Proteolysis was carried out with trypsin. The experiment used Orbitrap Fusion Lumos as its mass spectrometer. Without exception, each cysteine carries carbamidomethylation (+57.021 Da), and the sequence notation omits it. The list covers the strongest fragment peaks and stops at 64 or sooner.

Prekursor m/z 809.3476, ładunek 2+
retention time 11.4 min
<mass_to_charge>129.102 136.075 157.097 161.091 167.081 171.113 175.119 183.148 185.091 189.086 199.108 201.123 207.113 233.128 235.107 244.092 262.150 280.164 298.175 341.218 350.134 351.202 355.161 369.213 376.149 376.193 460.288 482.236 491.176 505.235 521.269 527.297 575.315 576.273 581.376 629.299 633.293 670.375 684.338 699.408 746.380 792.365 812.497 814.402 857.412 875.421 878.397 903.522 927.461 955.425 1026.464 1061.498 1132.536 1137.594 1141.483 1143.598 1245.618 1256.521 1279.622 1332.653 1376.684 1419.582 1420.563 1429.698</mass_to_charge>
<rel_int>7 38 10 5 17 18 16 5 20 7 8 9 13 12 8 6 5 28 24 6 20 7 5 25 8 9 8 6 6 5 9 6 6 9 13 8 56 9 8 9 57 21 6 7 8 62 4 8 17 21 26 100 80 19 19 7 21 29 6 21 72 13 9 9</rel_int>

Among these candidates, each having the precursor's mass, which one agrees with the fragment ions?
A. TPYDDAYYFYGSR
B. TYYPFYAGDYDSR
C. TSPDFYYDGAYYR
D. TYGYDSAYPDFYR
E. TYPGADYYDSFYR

A - TPYDDAYYFYGSR. Looking at matched b and y ions, we get 11 for A, 2 for B, 3 for C, 1 for D and 2 for E.

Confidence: secure
Peak identities: y1 (175.119) | y2 (262.150) | y4 (482.236) | y5 (629.299) | y6 (792.365) | y7 (955.425) | y8 (1026.464) | y9 (1141.483) | y10 (1256.521) | y11 (1419.582) | b2 (199.108) | a2 (171.113) | internal-DAY (350.134) | internal-PYD (376.149) | internal-PYDD (491.176) | imm. Y (136.075)
Likely co-fragmented peptide: STPSLAWEIGAENSR (2+), giving b2 (189.086) | y3 (376.193) | y4 (505.235) | y5 (576.273) | y6 (633.293) | y7 (746.380) | y8 (875.421) | y9 (1061.498) | y10 (1132.536) | y11 (1245.618) | y12 (1332.653) | y13 (1429.698)